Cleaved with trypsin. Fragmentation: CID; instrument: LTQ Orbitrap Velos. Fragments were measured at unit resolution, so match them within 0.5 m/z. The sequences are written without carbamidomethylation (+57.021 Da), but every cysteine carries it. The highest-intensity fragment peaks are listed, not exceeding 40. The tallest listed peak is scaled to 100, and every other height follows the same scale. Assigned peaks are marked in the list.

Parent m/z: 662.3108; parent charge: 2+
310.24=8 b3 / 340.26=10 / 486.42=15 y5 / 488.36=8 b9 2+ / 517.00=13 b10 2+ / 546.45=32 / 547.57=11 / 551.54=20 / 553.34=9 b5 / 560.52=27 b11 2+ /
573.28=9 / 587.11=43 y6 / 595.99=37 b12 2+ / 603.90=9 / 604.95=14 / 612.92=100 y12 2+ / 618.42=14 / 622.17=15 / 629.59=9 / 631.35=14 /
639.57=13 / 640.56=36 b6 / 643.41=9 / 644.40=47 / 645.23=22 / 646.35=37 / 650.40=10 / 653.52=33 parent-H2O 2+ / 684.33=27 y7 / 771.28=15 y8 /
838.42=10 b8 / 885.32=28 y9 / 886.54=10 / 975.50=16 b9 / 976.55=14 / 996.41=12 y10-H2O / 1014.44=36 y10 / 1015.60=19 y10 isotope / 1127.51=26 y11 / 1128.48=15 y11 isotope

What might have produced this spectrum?
1. VPIENSPTHGSAD (99%)

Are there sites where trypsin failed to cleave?
No missed cleavages.

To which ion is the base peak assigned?
The peak at m/z 612.92 belongs to y12 2+, i.e. the last 12 residues (PIENSPTHGSAD), charge 2+.

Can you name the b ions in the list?
b3, b5, b6, b8, b9, b10, b11 and b12.